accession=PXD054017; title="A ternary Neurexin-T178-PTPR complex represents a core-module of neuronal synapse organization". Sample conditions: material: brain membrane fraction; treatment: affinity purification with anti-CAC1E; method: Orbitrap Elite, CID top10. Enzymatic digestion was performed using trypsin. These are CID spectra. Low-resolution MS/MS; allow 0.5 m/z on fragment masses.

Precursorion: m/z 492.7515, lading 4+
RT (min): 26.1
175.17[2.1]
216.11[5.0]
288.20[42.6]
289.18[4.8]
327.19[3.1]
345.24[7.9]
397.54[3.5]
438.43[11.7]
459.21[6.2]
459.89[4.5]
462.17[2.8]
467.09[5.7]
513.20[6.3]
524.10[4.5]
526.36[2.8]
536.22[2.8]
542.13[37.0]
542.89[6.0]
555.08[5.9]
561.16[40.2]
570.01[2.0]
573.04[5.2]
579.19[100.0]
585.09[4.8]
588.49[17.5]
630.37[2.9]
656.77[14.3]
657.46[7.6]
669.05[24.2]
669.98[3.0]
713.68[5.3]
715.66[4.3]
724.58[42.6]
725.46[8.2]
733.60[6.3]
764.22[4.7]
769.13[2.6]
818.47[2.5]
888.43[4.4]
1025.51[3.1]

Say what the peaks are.
y1 = 175.17; y2 = 288.20; y7^2 = 459.21; y8^2 = 524.10; y9^2 = 588.49; y10^2 = 656.77; y10^3 = 438.43; y11^2 = 713.68; y12^2 = 764.22; y13^3 = 542.13; b2 = 216.11; b3 = 345.24; b11^2 = 669.05; b14^3 = 561.16; y4-H2O = 513.20; b3-H2O = 327.19; y14-H2O^3 or y9-H2O^2 = 579.19

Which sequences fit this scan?
SKEPTIHEEERTQDLR
Chance of being right: 99%

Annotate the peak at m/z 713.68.
That peak, m/z 713.68, is y11^2: the last 11 residues (IHEEERTQDLR), charge 2+.

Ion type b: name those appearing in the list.
b2, b3, b11 and b14.

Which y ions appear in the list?
y1, y2, y7, y8, y9, y10, y11, y12 and y13.